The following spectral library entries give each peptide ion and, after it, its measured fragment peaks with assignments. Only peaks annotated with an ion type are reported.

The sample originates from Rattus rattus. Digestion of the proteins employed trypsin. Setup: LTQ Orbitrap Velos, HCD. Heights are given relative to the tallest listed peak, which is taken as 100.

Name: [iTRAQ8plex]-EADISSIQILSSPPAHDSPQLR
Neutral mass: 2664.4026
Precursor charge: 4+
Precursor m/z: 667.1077
mass;abundance [%];Annotation
101.071;11;immonium Q
110.071;9;immonium H
173.128;9;internal-IS-CO
175.119;12;y1+
183.112;7;internal-IS-H2O
201.124;9;internal-IS
214.155;17;internal-IQ-CO
242.150;17;internal-IQ
266.150;7;internal-PPA
305.212;7;whole tag
426.720;15;y7++
434.253;24;b1+
505.287;9;b2+
510.767;23;y9++
513.315;9;y4+
518.236;6;internal-PPAHD
559.291;93;y10++
593.806;6;y11-H2O++
600.347;44;y5+
602.807;9;y11++
620.317;100;b3+
702.864;5;y13++
715.376;20;y6+
733.400;24;b4+
802.419;16;b5-H2O+
820.436;12;b5+
852.434;24;y7+
889.455;53;b6-H2O+
907.461;19;b6+
923.468;10;y8+
1002.533;10;b7-H2O+
1117.580;18;y10+
1148.605;12;b8+
Confidence: near certain, 99%

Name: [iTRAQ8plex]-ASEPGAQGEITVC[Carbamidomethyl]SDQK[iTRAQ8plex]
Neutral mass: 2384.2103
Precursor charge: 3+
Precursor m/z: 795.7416
mass;abundance [%];Annotation
101.071;9;immonium Q
102.055;6;immonium E
133.043;11;immonium C(cam)
155.082;8;internal-PG
169.061;4;internal-GE-H2O
186.088;8;internal-QG
187.072;11;internal-GE
197.129;14;internal-IT-H2O
215.138;8;internal-IT
226.118;9;internal-PGA
248.069;5;internal-C[Carbamidomethyl]S
297.120;6;internal-QGE-H2O
305.209;9;whole tag
315.130;7;internal-QGE
345.087;4;internal-C[Carbamidomethyl]SD-H2O
348.251;4;a1+
354.177;20;internal-PGAQ
363.096;7;internal-C[Carbamidomethyl]SD
376.246;46;b1+
435.284;4;a2+
445.268;11;b2-H2O+
451.314;24;y1+
463.279;21;b2+
512.246;4;y6-NH3++
540.240;9;internal-PGAQGE
561.362;5;y2-H2O+
562.349;18;y2-NH3+
564.327;17;a3+
574.311;17;b3-H2O+
579.373;13;y2+
592.321;100;b3+
694.398;6;y3+
728.387;5;b5-H2O+
746.396;29;b5+
781.433;11;y4+
789.441;11;a6+
817.432;28;b6+
941.466;11;y5+
945.492;10;b7+
1002.516;7;b8+
1131.560;13;b9+
Confidence: near certain, 99%

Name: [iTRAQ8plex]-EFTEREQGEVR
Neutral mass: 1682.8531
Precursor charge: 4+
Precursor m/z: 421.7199
mass;abundance [%];Annotation
102.055;35;immonium E
112.087;7;immonium R-NH3
158.092;15;y1-NH3+
175.119;62;y1+
221.128;8;internal-FT-CO
231.112;8;internal-FT-H2O
249.123;7;internal-FT
257.161;12;y2-NH3+
274.187;100;y2+
305.208;12;whole tag
406.259;8;a1+
428.717;7;y7-NH3++
434.252;78;b1+
437.230;25;y7++
460.251;20;y4+
492.745;8;y8-H2O++
501.752;27;y8++
543.764;7;y9-NH3++
552.275;60;y9++
571.285;8;y5-NH3+
581.321;6;b2+
588.310;16;y5+
616.805;11;y10-H2O++
617.305;13;y10-H2O++ M+1
625.810;33;y10++
699.344;6;y6-H2O+
717.353;21;y6+
856.426;11;y7-NH3+
985.475;6;y8-NH3+
Confidence: near certain, 99%